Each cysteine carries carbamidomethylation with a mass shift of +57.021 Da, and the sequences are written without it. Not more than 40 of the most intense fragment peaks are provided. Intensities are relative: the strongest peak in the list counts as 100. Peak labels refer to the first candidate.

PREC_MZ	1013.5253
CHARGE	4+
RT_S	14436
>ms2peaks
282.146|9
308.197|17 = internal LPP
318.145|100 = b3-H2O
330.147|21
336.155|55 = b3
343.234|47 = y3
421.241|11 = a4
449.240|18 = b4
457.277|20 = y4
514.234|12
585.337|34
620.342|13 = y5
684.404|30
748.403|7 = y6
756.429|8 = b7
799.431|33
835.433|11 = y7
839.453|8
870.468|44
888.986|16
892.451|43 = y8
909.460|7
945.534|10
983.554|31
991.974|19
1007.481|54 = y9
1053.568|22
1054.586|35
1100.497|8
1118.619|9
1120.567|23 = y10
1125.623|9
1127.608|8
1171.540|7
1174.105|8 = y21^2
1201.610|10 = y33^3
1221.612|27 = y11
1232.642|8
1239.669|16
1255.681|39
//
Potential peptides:
- STFLPPLPTSVQN(deam)LAHPPEVVLTDFQTLDGSQYNPVK - 40%
- STFLPPLPTSVQ(deam)NLAHPPEVVLTDFQTLDGSQYNPVK - 25%
- STFLPPLPTSVQNLAHPPEVVLTDFQTLDGSQYNPVK as its M+1 isotope - 15%
- STFLPPLPTSVQNLAHPPEVVLTDFQ(deam)TLDGSQYNPVK - 10%
Species: Homo sapiens

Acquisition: Species of origin: Homo sapiens. Recorded for this sample: material: cell line; strain: OVCAR5. Digestion protease: trypsin. Frag. method: HCD.